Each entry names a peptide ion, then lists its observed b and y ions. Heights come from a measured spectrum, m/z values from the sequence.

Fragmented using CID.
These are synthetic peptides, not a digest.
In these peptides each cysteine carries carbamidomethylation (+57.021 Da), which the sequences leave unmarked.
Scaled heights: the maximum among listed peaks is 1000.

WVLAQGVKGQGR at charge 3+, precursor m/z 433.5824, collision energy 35
175.119: 2 y1
209.114: 1 y4²⁺
232.140: 4 y2
273.161: 5 y5²⁺
286.155: 111 b2
322.696: 1 y6²⁺
351.206: 9 y7²⁺
360.199: 2 y3
399.239: 13 b3
415.236: 17 y8²⁺
417.220: 13 y4
450.754: 118 y9²⁺
470.274: 2 b9²⁺
470.276: 2 b4
507.296: 1000 y10²⁺
545.315: 3 y5
556.830: 207 y11²⁺
562.814: 5 b11²⁺
598.335: 4 b5
644.384: 1 y6
655.356: 1 b6
701.405: 1 y7
754.425: 1 b7
882.520: 1 b8

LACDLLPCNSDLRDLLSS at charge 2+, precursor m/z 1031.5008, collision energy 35
306.166: 1 y3
345.159: 8 b3
419.250: 2 y4
460.186: 34 b4
503.264: 2 y9²⁺
534.277: 3 y5
560.286: 1 y10²⁺
573.270: 79 b5
640.301: 20 y11²⁺
686.354: 207 b6
688.827: 10 y12²⁺
690.378: 42 y6
745.369: 5 y13²⁺
764.866: 6 b13²⁺
783.407: 7 b7
801.911: 4 y14²⁺
803.462: 48 y7
822.379: 62 b14²⁺
859.425: 1 y15²⁺
878.921: 232 b15²⁺
918.489: 24 y8
935.464: 317 b16²⁺
939.440: 26 y16²⁺
943.438: 11 b8
978.979: 135 b17²⁺
1005.521: 26 y9
1057.480: 6 b9
1119.564: 31 y10
1144.513: 9 b10
1259.539: 19 b11
1279.595: 20 y11
1372.624: 20 b12
1376.647: 1000 y12
1489.732: 89 y13
1528.725: 31 b13
1602.816: 18 y14
1643.752: 12 b14
1717.843: 10 y15
1756.836: 16 b15
1869.920: 1 b16
1877.873: 1 y16

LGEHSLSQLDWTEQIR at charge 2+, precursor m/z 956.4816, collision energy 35
288.203: 19 y2
300.155: 5 b3
416.262: 87 y3
437.214: 57 b4
483.256: 3 b9²⁺
524.246: 102 b5
545.304: 96 y4
637.330: 237 b6
638.320: 64 y10²⁺
646.352: 207 y5
684.333: 9 b12²⁺
724.362: 104 b7
738.378: 7 y12²⁺
806.908: 340 y13²⁺
812.884: 32 b14²⁺
832.431: 722 y6
852.421: 195 b8
869.426: 9 b15²⁺
871.429: 50 y14²⁺
899.940: 52 y15²⁺
947.458: 1000 y7
965.505: 39 b9
1060.542: 284 y8
1080.532: 385 b10
1188.601: 223 y9
1266.611: 109 b11
1275.633: 560 y10
1367.659: 46 b12
1388.717: 225 y11
1475.749: 263 y12
1496.702: 50 b13
1612.808: 2 y13
1624.760: 28 b14
1737.844: 67 b15

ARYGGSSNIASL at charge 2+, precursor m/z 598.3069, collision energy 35
219.134: 301 y2
228.146: 31 b2
290.171: 136 y3
296.646: 1 b6²⁺
340.162: 1 b7²⁺
391.209: 16 b3
397.183: 17 b8²⁺
403.255: 35 y4
448.230: 20 b4
453.725: 153 b9²⁺
489.244: 385 b10²⁺
505.252: 39 b5
517.298: 22 y5
532.760: 1000 b11²⁺
592.284: 18 b6
604.330: 1 y6
679.316: 49 b7
691.362: 8 y7
748.384: 10 y8
793.359: 117 b8
805.405: 15 y9
906.443: 575 b9
968.468: 40 y10
977.480: 741 b10
1064.512: 39 b11

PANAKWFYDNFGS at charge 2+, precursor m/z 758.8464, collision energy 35
283.140: 140 b3
310.140: 91 y3
354.177: 209 b4
408.214: 10 b7²⁺
424.183: 79 y4
482.272: 299 b5
539.210: 200 y5
547.259: 56 b9²⁺
582.261: 64 y9²⁺
604.280: 325 b10²⁺
668.352: 468 b6
674.801: 61 y11²⁺
677.814: 1000 b11²⁺
702.273: 564 y6
706.325: 574 b12²⁺
710.320: 63 y12²⁺
815.420: 752 b7
849.341: 295 y7
978.483: 686 b8
1035.421: 317 y8
1093.510: 422 b9
1163.516: 150 y9
1207.553: 268 b10
1234.553: 84 y10
1348.596: 152 y11
1354.621: 24 b11
1411.643: 4 b12
1419.633: 20 y12

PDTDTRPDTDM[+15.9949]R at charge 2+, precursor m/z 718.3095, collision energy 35
213.087: 1 b2
314.135: 1 b3
322.154: 175 y2
343.659: 1 b6²⁺
375.658: 1 y6²⁺
392.185: 1 b7²⁺
429.162: 22 b4
437.181: 2 y3
453.709: 2 y7²⁺
504.232: 251 y8²⁺
530.209: 2 b5
538.229: 85 y4
557.736: 3 b10²⁺
561.746: 3 y9²⁺
612.270: 274 y10²⁺
631.254: 4 b11²⁺
653.256: 2 y5
669.783: 26 y11²⁺
686.310: 1000 b6
750.309: 25 y6
783.363: 1 b7
898.390: 136 b8
906.410: 4 y7
999.438: 2 b9
1007.457: 24 y8
1114.465: 414 b10
1122.484: 1 y9
1223.532: 1 y10
1261.500: 6 b11

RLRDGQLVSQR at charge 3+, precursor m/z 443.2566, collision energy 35
152.092: 5 y2²⁺
175.119: 312 y1
213.650: 138 b3²⁺
245.143: 21 y4²⁺
270.192: 101 b2
271.164: 1000 b4²⁺
299.675: 143 b5²⁺
303.178: 119 y2
363.704: 99 b6²⁺
365.714: 223 y6²⁺
390.210: 604 y3
394.225: 25 y7²⁺
420.246: 309 b7²⁺
426.294: 241 b3
451.738: 12 y8²⁺
469.780: 291 b8²⁺
489.278: 581 y4
513.296: 372 b9²⁺
529.789: 241 y9²⁺
541.320: 91 b4
577.325: 390 b10²⁺
586.331: 365 y10²⁺
598.342: 339 b5
602.362: 246 y5
726.401: 9 b6
730.421: 64 y6
787.442: 437 y7
839.485: 6 b7
902.469: 30 y8
938.553: 2 b8
1025.585: 1 b9

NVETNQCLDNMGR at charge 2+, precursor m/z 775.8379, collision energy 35
232.140: 131 y2
343.161: 149 b3
353.171: 1 y6²⁺
363.181: 184 y3
433.186: 3 y7²⁺
444.209: 110 b4
477.224: 363 y4
497.216: 24 y8²⁺
554.237: 28 y9²⁺
558.252: 52 b5
592.251: 618 y5
604.761: 55 y10²⁺
669.282: 1000 y11²⁺
686.310: 246 b6
705.335: 308 y6
718.816: 114 y12²⁺
846.341: 91 b7
865.365: 770 y7
959.425: 162 b8
993.424: 287 y8
1074.452: 193 b9
1107.467: 450 y9
1188.495: 89 b10
1208.515: 751 y10
1319.536: 319 b11
1337.557: 619 y11
1376.557: 63 b12

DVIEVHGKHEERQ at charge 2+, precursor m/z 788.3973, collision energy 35
303.178: 76 y2
328.187: 58 b3
432.220: 259 y3
442.223: 64 y7²⁺
457.229: 251 b4
508.270: 4 b9²⁺
510.752: 161 y8²⁺
556.298: 69 b5
560.286: 274 y9²⁺
561.263: 199 y4
624.808: 177 y10²⁺
637.312: 29 b11²⁺
681.350: 398 y11²⁺
693.357: 304 b6
698.322: 714 y5
715.363: 1000 b12²⁺
730.884: 610 y12²⁺
750.378: 324 b7
826.417: 100 y6
878.473: 266 b8
883.438: 698 y7
1015.532: 12 b9
1020.497: 833 y8
1119.565: 141 y9
1144.575: 176 b10
1248.608: 128 y10
1273.617: 112 b11
1429.718: 85 b12

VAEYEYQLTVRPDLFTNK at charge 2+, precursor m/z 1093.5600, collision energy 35
362.203: 86 y3
463.219: 21 b4
509.272: 151 y4
545.306: 11 y9²⁺
592.261: 52 b5
622.356: 516 y5
652.372: 27 y11²⁺
676.846: 13 b11²⁺
716.401: 32 y12²⁺
725.372: 10 b12²⁺
737.383: 51 y6
755.325: 103 b6
797.933: 280 y13²⁺
834.436: 634 y7
839.428: 22 b14²⁺
862.454: 211 y14²⁺
883.383: 127 b7
912.962: 36 b15²⁺
943.986: 637 y15²⁺
963.486: 61 b16²⁺
990.537: 866 y8
996.467: 216 b8
1008.507: 304 y16²⁺
1020.507: 49 b17²⁺
1044.026: 174 y17²⁺
1097.515: 8 b9
1190.653: 757 y10
1196.583: 36 b10
1303.737: 463 y11
1352.684: 1000 b11
1431.795: 276 y12
1449.737: 42 b12
1564.764: 894 b13
1594.859: 288 y13
1677.848: 202 b14
1723.901: 79 y14
1824.917: 217 b15
1886.965: 35 y15
1925.964: 127 b16

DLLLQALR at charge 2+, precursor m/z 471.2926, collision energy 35
175.119: 106 y1
229.118: 500 b2
244.153: 2 y4²⁺
288.203: 180 y2
300.695: 9 y5²⁺
342.202: 609 b3
357.237: 292 y6²⁺
359.240: 253 y3
413.779: 15 y7²⁺
455.286: 478 b4
487.299: 782 y4
583.345: 125 b5
600.383: 1000 y5
654.382: 171 b6
713.467: 781 y6
767.466: 170 b7

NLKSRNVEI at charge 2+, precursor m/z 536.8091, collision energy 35
222.134: 1 b4²⁺
228.134: 197 b2
261.145: 39 y2
300.185: 12 b5²⁺
356.229: 25 b3
357.206: 30 b6²⁺
359.198: 12 y6²⁺
360.213: 16 y3
406.741: 140 b7²⁺
423.246: 906 y7²⁺
443.261: 48 b4
471.262: 1000 b8²⁺
474.256: 19 y4
479.788: 238 y8²⁺
599.362: 44 b5
630.357: 105 y5
713.405: 37 b6
717.389: 955 y6
812.474: 204 b7
845.484: 646 y7
941.516: 44 b8
958.568: 7 y8

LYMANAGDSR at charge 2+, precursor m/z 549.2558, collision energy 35
175.119: 8 y1
253.122: 1 y5²⁺
262.151: 163 y2
277.155: 354 b2
310.143: 1 y6²⁺
345.662: 1 y7²⁺
377.178: 41 y3
408.195: 116 b3
411.182: 146 y8²⁺
434.199: 298 y4
479.232: 116 b4
492.714: 70 y9²⁺
505.237: 153 y5
593.275: 54 b5
619.279: 311 y6
664.312: 112 b6
690.317: 411 y7
721.334: 12 b7
821.357: 1000 y8
836.361: 116 b8
923.393: 5 b9
984.420: 34 y9

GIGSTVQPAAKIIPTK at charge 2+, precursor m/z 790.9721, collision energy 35
228.134: 6 b3
248.160: 25 y2
315.166: 7 b4
345.213: 438 y3
416.214: 14 b5
421.279: 2 y8²⁺
458.297: 71 y4
469.805: 40 y9²⁺
505.785: 10 b11²⁺
515.282: 46 b6
562.327: 20 b12²⁺
571.381: 42 y5
583.369: 39 y11²⁺
618.869: 48 b13²⁺
633.893: 89 y12²⁺
643.341: 99 b7
667.396: 48 b14²⁺
677.409: 59 y13²⁺
699.476: 84 y6
705.919: 272 y14²⁺
740.394: 22 b8
762.461: 64 y15²⁺
770.513: 53 y7
811.431: 5 b9
841.551: 25 y8
882.468: 30 b10
938.603: 1000 y9
1010.563: 32 b11
1066.662: 380 y10
1123.647: 141 b12
1165.730: 132 y11
1236.731: 917 b13
1266.778: 63 y12
1333.784: 12 b14
1353.810: 7 y13
1410.832: 12 y14
1434.832: 28 b15